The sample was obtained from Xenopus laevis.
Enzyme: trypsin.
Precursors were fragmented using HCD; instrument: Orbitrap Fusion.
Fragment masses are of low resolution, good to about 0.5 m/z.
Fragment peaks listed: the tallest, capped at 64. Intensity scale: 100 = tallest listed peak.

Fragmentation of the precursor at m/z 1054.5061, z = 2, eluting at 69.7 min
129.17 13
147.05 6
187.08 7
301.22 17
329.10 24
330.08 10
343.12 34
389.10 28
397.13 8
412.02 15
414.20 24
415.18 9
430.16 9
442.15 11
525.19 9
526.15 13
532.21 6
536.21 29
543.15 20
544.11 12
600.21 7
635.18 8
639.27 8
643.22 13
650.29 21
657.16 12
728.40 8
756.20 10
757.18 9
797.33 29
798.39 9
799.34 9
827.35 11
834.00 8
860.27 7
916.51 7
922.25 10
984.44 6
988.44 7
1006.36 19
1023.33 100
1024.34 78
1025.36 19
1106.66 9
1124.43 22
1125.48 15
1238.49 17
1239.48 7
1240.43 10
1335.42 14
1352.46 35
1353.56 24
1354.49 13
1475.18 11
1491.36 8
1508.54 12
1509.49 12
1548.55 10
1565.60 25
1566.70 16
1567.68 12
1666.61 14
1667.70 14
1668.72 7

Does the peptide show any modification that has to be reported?
None to report.

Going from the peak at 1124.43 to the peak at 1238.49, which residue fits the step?
The spacing of 114.06 matches asparagine (N), whose residue mass is 114.04.

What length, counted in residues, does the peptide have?
Peptide length = 21 residues.

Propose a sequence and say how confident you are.
IGGDVTGGVNNTPEFNFGGQK
Conf.: firm, 99%
Also possible: n/a

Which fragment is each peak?
  147.05 y1 +K
  389.10 y4 +GGQ
  536.21 y5 +F
  650.29 y6 +N
  797.33 y7 +F
  1023.33 y9 +PE
  1124.43 y10 +T
  1238.49 y11 +N
  1352.46 y12 +N
  1508.54 y14 +GV
  1565.60 y15 +G
  1666.61 y16 +T
  834.00 y16^2
  343.12 b4
  442.15 b5 +V
  543.15 b6 +T
  600.21 b7 +G
  657.16 b8 +G
  756.20 b9 +V
  984.44 b11 +NN
  1006.36 y9-NH3
  1335.42 y12-NH3
  1548.55 y15-NH3
  525.19 b6-H2O
  526.15 b6-NH3
  639.27 b8-H2O
  414.20 a5
  798.39 y7+i
  1024.34 y9+i
  1125.48 y10+i
  1239.48 y11+i
  1353.56 y12+i
  1509.49 y14+i
  1566.70 y15+i
  1667.70 y16+i

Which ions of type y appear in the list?
y1, y4, y5, y6, y7, y9, y10, y11, y12, y14, y15 and y16.

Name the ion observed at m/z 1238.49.
The peak at m/z 1238.49 comes from y11, that is, the last 11 residues (NTPEFNFGGQK), charge 1+.

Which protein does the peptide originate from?
KH-type splicing regulatory protein S homeolog isoform X1 (khsrp.S, A0A8J0U2Y3), residues 30 to 50.